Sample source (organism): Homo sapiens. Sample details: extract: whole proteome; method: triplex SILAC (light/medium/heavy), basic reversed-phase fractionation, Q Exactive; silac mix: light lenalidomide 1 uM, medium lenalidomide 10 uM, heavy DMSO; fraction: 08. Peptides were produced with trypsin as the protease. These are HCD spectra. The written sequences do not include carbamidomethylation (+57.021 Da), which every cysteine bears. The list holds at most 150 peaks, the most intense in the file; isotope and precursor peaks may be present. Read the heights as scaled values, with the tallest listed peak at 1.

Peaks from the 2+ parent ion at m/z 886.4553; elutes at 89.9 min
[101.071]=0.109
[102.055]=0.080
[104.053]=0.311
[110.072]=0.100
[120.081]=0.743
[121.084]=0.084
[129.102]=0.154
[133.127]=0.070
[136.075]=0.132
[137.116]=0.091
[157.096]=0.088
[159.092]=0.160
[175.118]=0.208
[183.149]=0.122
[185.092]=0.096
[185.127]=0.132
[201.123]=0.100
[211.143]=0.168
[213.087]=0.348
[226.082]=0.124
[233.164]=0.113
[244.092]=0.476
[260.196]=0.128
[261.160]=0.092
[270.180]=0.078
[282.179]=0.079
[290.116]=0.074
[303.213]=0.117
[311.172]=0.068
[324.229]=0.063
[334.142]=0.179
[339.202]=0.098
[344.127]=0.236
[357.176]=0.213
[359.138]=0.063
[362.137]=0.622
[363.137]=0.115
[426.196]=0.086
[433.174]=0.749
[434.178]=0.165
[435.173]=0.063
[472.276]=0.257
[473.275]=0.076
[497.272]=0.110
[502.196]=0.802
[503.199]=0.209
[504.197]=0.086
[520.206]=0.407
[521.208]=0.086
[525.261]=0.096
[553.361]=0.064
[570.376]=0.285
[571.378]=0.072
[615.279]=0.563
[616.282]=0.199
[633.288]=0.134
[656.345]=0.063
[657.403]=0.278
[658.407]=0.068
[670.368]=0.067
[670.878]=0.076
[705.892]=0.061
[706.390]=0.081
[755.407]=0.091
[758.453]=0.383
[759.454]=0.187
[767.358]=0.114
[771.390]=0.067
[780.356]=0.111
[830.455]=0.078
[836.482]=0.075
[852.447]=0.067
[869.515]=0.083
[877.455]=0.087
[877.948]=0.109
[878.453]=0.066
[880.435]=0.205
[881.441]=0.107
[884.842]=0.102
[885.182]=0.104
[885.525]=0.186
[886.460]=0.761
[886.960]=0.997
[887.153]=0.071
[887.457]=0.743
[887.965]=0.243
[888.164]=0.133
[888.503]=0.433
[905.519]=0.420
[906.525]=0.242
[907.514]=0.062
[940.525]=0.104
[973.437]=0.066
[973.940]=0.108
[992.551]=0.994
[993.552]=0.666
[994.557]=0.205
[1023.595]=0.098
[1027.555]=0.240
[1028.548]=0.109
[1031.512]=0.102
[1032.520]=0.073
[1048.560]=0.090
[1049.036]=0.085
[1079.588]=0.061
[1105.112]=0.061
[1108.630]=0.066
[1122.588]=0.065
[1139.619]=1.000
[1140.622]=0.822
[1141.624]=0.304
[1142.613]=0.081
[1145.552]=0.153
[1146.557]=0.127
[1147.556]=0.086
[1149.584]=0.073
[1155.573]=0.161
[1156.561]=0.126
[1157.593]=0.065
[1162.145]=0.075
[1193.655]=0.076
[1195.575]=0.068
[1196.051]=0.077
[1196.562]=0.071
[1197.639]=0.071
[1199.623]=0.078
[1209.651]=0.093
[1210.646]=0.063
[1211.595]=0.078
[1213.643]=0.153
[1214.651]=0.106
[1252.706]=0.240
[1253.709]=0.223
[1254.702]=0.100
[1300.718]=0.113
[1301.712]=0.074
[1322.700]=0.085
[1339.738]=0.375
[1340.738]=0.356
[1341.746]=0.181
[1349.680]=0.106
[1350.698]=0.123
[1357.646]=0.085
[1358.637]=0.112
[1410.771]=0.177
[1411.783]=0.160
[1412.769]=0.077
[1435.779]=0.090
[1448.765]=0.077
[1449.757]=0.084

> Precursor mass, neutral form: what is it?
(m/z − 1.00728) × 2 = 1770.896 Da.

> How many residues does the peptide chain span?
A total of 16 residues.

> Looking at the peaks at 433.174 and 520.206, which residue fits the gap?
Gap 87.032: serine (S), residue mass 87.032.

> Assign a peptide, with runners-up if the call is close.
[Acetyl]-TSMASLFSFTSPAVKR (99%)

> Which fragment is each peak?
Imm-M 104.053; Imm-F 120.081; Imm-F isotope 121.084; internal-SP-CO 157.096; y1 175.118; internal-SP 185.092; internal-SL 201.123; b2-H2O 213.087; internal-LF-CO 233.164; internal-LF 261.160; internal-SMA 290.116; y2 303.213; a3 334.142; b3-H2O 344.127; internal-TSPA 357.176; b3 362.137; b3 isotope 363.137; b4 433.174; b4 isotope 434.178; b5-H2O 502.196; b5-H2O isotope 503.199; b5 520.206; b5 isotope 521.208; y5 570.376; y5 isotope 571.378; b6-H2O 615.279; b6-H2O isotope 616.282; b6 633.288; y6 657.403; y6 isotope 658.407; y12++ 670.368; y13++ 705.892; y13++ isotope 706.390; y7 758.453; y7 isotope 759.454; b7 780.356; parent-H2O++ 877.455; parent-NH3++ 877.948; parent-NH3++ isotope 878.453; parent++ 886.460; parent++ isotope 886.960; parent++ 2nd isotope 887.457; parent++ 3rd isotope 887.965; y8 905.519; y8 isotope 906.525; y9 992.551; y9 isotope 993.552; y9 2nd isotope 994.557; y10-NH3 1122.588; y10 1139.619; y10 isotope 1140.622; y10 2nd isotope 1141.624; y11 1252.706; y11 isotope 1253.709; y11 2nd isotope 1254.702; y12-NH3 1322.700; y12 1339.738; y12 isotope 1340.738; y12 2nd isotope 1341.746; y13 1410.771; y13 isotope 1411.783
Further peaks fit a co-eluting peptide: AEADRIVFENPDPSDGFVLIPDLK, 3+, precursor 886.45. Ions: y2 260.196; y4 472.276; b7 755.407; b9 1031.512; b10 1145.552; y12 1300.718